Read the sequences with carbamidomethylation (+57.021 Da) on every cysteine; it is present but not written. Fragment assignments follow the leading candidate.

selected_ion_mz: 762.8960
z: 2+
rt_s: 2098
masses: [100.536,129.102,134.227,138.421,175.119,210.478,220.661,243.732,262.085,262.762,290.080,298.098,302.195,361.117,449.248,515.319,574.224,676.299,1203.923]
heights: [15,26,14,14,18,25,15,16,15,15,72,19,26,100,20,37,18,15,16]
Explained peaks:
mz,ion
515.319,y5
290.080,b2
361.117,b3
574.224,b5
129.102,y1-18
262.085,a2
Candidate: CEAVNVISHPLASK (confidence 0.90)
Mods: only the fixed ones | Molecular formula: C65H109N19O21S | Theoretical neutral mass: 1523.7766 Da | Precursor mass error: +0.5 ppm | Bonds covered: 4 of 13 | Source protein: H/ACA ribonucleoprotein complex subunit 2 (PTTT1_LOCUS7665, A0A8J9X1T8) | Protein positions: 17-30

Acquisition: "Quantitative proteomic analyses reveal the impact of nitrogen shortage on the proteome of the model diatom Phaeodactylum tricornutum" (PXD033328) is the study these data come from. Species sampled: Phaeodactylum tricornutum. 20 µg protein stacked in NuPAGE gel, in-gel trypsin digestion, tip-based strong cation exchange into 4 fractions, C18 desalting; nanoLC (Reprosil C18, 140 min gradient) on Q Exactive HF, data-dependent MS/MS. Conditions of this sample: strain: Pt1 CCMP2561; material: cells; time: 7 days. Proteolysis was carried out with trypsin. Tandem mass spectra were obtained on Q Exactive HF by means of HCD fragmentation.